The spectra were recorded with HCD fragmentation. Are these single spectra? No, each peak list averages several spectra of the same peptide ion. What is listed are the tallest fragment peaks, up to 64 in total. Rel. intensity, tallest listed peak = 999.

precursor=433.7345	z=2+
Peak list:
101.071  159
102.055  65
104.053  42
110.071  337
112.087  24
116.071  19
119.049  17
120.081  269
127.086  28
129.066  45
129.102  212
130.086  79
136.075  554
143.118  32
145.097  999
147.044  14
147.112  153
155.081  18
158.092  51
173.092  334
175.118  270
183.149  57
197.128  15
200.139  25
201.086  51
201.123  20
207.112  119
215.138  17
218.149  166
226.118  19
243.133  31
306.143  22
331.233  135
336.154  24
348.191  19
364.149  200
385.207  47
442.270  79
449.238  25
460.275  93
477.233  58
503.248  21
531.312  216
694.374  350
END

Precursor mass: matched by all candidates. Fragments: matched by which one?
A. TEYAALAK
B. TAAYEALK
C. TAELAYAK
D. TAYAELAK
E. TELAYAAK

D.

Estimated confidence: 99%
Peaks accounted for:
imm. E: 102.055
y1-H2O: 129.102
y1-NH3: 130.086
imm. Y: 136.075
a2: 145.097
y1: 147.112
b2-H2O: 155.081
b2: 173.092
y2-H2O: 200.139
internal AE: 201.086
y2-NH3: 201.123
internal EL-CO: 215.138
y2: 218.149
internal EL: 243.133
internal AYA: 306.143
y3: 331.233
b3: 336.154
internal YAE: 364.149
internal AELA: 385.207
y4-H2O: 442.270
y4: 460.275
internal YAEL: 477.233
y5: 531.312
y6: 694.374